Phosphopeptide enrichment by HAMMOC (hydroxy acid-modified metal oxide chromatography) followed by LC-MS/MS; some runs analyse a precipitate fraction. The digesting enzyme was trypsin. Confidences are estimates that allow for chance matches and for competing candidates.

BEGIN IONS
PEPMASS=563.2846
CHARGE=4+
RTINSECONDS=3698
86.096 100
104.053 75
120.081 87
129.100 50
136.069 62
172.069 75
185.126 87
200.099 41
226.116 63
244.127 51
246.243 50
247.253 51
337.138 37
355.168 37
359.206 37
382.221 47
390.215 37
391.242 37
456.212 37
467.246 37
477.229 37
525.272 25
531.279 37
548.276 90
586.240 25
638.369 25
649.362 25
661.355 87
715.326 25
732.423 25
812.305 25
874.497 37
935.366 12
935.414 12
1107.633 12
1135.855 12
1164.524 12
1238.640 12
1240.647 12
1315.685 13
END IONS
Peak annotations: 86.096 [imm(L/I)], 104.053 [imm(M)], 120.081 [imm(F)], 129.100 [y1-18], 172.069 [b2], 185.126 [int IA], 200.099 [int AQ], 244.127 [y2-17], 477.229 [y4], 548.276 [y5], 586.240 [b7], 661.355 [y6], 715.326 [b8-18], 874.497 [y9]
Proposed peptide: NGGVNSGFMIAQVTAAALASENK (high, 90%)
PTMs: none; Matched intensity: 52%; Cleavages seen: 6 of 22; Neutral mass: 2249.109 Da